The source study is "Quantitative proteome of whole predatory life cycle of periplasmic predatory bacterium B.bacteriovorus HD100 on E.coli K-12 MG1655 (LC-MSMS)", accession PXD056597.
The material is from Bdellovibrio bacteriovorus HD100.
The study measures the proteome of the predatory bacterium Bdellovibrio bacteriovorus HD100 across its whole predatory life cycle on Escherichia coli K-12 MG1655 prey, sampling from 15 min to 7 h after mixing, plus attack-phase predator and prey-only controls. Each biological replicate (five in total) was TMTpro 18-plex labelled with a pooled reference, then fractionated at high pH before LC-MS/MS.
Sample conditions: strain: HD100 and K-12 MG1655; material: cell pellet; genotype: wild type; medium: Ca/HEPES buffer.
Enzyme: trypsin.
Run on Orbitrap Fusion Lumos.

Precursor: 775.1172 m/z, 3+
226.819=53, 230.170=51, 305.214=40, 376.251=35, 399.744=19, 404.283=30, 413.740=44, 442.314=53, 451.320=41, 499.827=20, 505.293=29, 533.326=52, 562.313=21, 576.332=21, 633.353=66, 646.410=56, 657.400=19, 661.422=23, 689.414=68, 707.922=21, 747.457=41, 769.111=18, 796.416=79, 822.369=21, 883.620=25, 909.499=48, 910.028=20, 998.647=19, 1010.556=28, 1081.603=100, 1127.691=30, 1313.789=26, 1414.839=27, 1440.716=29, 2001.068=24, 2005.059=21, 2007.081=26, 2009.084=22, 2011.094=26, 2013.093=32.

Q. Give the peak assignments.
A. [(451.320, "y1"), (883.620, "y2"), (442.314, "y2^2"), (998.647, "y3"), (499.827, "y3^2"), (1127.691, "y4"), (1313.789, "y6"), (657.400, "y6^2"), (1414.839, "y7"), (707.922, "y7^2"), (910.028, "y11^2"), (376.251, "b1"), (505.293, "b2"), (562.313, "b3"), (633.353, "b4"), (796.416, "b5"), (909.499, "b6"), (1010.556, "b7"), (1440.716, "b11"), (769.111, "p-H2O^3"), (305.214, "tag ion")]

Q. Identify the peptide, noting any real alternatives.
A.
1. (tmtpro)-AEGAYLTSVEDK(tmtpro)K(tmtpro) - 99%